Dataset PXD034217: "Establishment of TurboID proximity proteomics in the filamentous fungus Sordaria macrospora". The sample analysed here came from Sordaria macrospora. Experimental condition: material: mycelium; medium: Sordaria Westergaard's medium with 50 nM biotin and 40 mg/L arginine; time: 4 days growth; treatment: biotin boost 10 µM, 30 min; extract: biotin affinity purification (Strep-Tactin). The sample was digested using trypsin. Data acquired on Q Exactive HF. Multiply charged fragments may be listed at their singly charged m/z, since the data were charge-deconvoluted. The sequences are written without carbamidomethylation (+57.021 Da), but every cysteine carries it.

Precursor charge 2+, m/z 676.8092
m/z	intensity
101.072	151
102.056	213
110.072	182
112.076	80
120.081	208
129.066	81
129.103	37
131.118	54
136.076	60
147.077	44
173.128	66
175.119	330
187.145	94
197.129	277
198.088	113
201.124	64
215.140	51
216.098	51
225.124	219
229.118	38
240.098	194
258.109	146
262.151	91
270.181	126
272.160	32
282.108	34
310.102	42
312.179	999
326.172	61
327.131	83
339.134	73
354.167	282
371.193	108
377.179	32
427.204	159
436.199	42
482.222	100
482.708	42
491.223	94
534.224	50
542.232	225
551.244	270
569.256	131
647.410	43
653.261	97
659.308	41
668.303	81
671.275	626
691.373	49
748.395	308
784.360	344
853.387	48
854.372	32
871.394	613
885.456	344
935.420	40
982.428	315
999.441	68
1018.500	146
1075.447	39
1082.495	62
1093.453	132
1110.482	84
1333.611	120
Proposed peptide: (-17.03)-QLEQSIEDDHR (very strong)
Modified residues: cyclisation to pyroglutamate on the N-terminus
Mass error: +2.5 ppm
Share of listed intensity explained: 71%
Bonds covered: 9 of 10
From protein: Suppressor of anucleate metulae protein B (SMACR_06115, A0A8S9A2U7)
Neutral mass: 1351.604 Da
Residues whose order the peaks leave open: Q1-L2
Ions assigned: y2 312.179; y5 671.275; y7 871.394; y6 784.360; y1 175.119; y8-17 982.428; b3 354.167; a2 197.129; b5-18 551.244; y4 542.232; b2 225.124; imm(E) 102.056; int(EQ-18) 240.098; imm(H) 110.072; y3 427.204; imm(Q) 101.072; int(EQ) 258.109; b5 569.256; int(QS-18) 198.088; int(LEQ) 371.193; b4 482.222; y5-18 653.261; y8-18^2+ 491.223; y9-18 1110.482; y8 999.441; int(SI-28) 173.128; int(SI) 201.124; a3 326.172; int(QS) 216.098; y7-18 853.387; y7^2+ 436.199; y7-17 854.372